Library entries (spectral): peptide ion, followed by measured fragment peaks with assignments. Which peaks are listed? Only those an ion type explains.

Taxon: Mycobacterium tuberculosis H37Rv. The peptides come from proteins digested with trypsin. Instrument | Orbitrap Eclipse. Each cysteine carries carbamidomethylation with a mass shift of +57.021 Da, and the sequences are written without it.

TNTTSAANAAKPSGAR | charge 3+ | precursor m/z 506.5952
(129.065 13) "internal GA"
(175.120 9) "y1"
(188.104 6) "a2"
(199.073 6) "b2-NH3"
(216.098 31) "b2"
(299.134 9) "b3-H2O"
(436.249 9) "y9++"
(471.760 16) "y10++"
(487.265 100) "y5"
(550.797 43) "y12++"
(601.321 23) "y13++"
(615.359 24) "y6"
(651.845 25) "y14++"
(686.395 28) "y7"
(757.434 13) "y8"
(871.484 21) "y9"
(925.489 7) "y10-NH3"
(942.522 13) "y10"
Confidence: 99%

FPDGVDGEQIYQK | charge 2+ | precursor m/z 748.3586
(120.081 54) "immonium F"
(129.103 36) "y1-H2O"
(130.087 18) "y1-NH3"
(136.076 39) "immonium Y"
(147.114 33) "y1"
(217.134 27) "a2"
(245.128 22) "b2"
(258.145 49) "y2-NH3"
(275.172 21) "y2"
(360.156 32) "b3"
(438.234 68) "y3"
(551.320 21) "y4"
(662.346 21) "y5-NH3"
(674.825 85) "y12++"
(675.322 100) "y12++ 13C"
(865.446 57) "y7"
(945.386 32) "b9"
(980.467 94) "y8"
(1058.470 33) "b10"
(1136.553 38) "y10"
(1251.585 74) "y11"
(1252.580 75) "y11 13C"
Confidence: 99%

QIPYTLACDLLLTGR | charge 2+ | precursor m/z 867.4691
(136.076 33) "immonium Y"
(175.119 49) "y1"
(214.155 94) "a2"
(224.140 19) "b2-H2O"
(242.150 26) "b2"
(333.189 18) "y3"
(344.161 33) "internal PYT-H2O"
(362.172 47) "internal PYT"
(672.443 49) "y6"
(947.500 55) "y8"
(1018.535 100) "y9"
(1131.618 58) "y10"
(1232.669 78) "y11"
(1395.737 18) "y12"
(1492.785 75) "y13"
Confidence: 99%

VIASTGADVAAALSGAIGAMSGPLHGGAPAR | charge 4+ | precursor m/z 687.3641
(175.120 33) "y1"
(185.166 66) "a2"
(213.161 32) "b2"
(242.151 14) "internal VAA"
(284.199 15) "b3"
(333.180 20) "y7++"
(343.212 19) "y3"
(438.251 19) "y9++"
(466.762 31) "y10++"
(510.280 43) "y11++"
(528.295 63) "y6"
(575.801 48) "y12++"
(611.320 17) "y13++"
(639.831 100) "y14++"
(665.353 38) "y7"
(696.376 29) "y15++"
(715.363 16) "b8"
(760.407 24) "y17++"
(803.922 32) "y18++"
(804.418 36) "y18++ 13C"
(860.456 14) "y19++"
(875.492 31) "y9"
(885.481 20) "b10"
(932.517 46) "y10"
(1019.551 52) "y11"
(1027.554 33) "b12"
(1150.593 35) "y12"
(1278.658 38) "y14"
Confidence: 99%